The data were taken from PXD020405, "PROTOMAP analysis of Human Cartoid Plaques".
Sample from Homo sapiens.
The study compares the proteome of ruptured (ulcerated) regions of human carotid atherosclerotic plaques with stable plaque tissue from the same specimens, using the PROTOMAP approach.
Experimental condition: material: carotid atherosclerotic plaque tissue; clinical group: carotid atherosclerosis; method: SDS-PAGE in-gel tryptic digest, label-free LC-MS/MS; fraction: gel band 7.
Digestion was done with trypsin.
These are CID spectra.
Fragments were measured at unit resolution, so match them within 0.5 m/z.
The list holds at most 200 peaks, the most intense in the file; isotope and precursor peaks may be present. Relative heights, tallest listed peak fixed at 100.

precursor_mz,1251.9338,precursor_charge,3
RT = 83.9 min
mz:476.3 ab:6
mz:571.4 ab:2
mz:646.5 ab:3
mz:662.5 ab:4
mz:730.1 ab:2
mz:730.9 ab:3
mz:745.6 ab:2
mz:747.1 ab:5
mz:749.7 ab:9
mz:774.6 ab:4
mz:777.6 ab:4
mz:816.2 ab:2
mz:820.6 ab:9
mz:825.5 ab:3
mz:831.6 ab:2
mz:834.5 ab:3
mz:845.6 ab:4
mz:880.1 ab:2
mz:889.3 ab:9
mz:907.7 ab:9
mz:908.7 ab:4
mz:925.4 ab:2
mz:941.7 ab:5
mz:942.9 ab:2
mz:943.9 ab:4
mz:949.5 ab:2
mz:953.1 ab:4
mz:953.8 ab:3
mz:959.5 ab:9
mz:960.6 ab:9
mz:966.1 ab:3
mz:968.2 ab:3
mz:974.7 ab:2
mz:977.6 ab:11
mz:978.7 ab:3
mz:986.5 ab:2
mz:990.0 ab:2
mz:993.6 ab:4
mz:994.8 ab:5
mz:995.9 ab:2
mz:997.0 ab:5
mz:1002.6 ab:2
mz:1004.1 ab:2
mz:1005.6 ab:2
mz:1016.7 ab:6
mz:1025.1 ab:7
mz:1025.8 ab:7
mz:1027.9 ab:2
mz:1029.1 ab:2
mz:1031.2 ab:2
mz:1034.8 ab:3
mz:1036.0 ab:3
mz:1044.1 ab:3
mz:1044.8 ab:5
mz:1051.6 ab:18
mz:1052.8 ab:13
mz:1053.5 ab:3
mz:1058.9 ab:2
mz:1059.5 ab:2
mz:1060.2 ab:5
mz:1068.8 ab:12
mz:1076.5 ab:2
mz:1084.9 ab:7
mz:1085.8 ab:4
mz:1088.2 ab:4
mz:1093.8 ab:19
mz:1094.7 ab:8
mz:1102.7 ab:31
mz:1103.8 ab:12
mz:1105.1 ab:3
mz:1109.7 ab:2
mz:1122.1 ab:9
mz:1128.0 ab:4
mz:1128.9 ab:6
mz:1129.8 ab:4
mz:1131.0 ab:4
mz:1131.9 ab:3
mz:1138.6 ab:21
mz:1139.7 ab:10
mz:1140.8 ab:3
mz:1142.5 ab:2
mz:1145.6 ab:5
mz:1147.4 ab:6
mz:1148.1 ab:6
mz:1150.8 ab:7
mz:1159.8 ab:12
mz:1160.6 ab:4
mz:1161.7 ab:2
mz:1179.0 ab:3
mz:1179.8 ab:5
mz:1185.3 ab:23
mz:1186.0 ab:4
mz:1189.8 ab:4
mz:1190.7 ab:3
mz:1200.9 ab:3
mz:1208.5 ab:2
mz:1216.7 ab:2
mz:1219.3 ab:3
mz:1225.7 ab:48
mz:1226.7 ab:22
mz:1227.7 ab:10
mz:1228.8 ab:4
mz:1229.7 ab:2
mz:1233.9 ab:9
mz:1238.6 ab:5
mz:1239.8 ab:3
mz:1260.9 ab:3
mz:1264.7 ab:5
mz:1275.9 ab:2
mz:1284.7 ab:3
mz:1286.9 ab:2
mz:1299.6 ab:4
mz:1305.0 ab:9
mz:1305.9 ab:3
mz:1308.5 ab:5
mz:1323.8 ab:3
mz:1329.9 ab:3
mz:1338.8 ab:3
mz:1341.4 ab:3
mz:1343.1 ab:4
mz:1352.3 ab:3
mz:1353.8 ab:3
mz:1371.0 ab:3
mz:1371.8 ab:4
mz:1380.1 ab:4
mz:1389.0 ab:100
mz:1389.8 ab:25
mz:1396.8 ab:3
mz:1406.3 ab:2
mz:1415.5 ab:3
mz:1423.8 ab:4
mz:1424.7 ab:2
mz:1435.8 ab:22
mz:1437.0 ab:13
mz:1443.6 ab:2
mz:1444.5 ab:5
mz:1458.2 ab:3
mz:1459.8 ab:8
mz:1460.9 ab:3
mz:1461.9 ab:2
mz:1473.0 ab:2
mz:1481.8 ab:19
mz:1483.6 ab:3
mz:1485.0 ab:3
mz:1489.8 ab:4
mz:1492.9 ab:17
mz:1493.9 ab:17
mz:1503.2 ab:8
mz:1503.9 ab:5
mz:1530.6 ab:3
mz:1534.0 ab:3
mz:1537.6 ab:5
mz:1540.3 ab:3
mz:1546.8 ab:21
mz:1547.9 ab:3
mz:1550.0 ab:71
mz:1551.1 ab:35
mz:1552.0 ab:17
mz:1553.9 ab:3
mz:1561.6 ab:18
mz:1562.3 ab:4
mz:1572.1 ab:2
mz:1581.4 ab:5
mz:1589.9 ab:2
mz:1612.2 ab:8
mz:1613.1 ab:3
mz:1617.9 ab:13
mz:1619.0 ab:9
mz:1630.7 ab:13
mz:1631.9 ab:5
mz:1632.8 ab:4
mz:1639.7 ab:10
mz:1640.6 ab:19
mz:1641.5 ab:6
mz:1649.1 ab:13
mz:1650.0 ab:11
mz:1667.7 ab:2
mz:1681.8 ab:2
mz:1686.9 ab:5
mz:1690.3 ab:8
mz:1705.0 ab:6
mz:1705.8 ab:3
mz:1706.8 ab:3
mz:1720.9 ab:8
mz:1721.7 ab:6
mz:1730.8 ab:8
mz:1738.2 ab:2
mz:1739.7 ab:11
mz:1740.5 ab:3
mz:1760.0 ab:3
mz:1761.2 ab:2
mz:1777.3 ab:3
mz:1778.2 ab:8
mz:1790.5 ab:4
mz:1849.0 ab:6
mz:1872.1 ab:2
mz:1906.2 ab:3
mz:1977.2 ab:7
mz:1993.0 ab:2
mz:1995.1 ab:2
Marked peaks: 476.3: y4; 662.5: y6; 749.7: y7; 820.6: y8; 907.7: y9; 908.7: y9 iso1; 959.5: b9-H2O; 977.6: b9 or y10-NH3; 1051.6: y11; 1102.7: b23++; 1138.6: y12; 1139.7: y12 iso1; 1145.6: b11; 1225.7: y13; 1226.7: y13 iso1; 1338.8: y14; 1389.0: y31++; 1435.8: y15; 1437.0: y15 iso1; 1459.8: b14; 1460.9: b14 iso1; 1481.8: y33++; 1492.9: y16; 1493.9: y16 iso1; 1503.2: b33++; 1546.8: b15 or b34++; 1550.0: y17; 1551.1: y17 iso1; 1612.2: y35++; 1617.9: b16; 1619.0: b16 iso1; 1639.7: b36++; 1649.1: y18; 1650.0: y18 iso1; 1690.3: b37++; 1705.0: b17; 1705.8: b17 iso1; 1993.0: y22
Rank 1: TVLC(cam)GTC(cam)GQPADKASASGSGAQ(deam)VGGPISSGSSASSVTVTR
How sure: toss-up
Runners-up: TVLC(cam)GTC(cam)GQ(deam)PADKASASGSGAQVGGPISSGSSASSVTVTR - long shot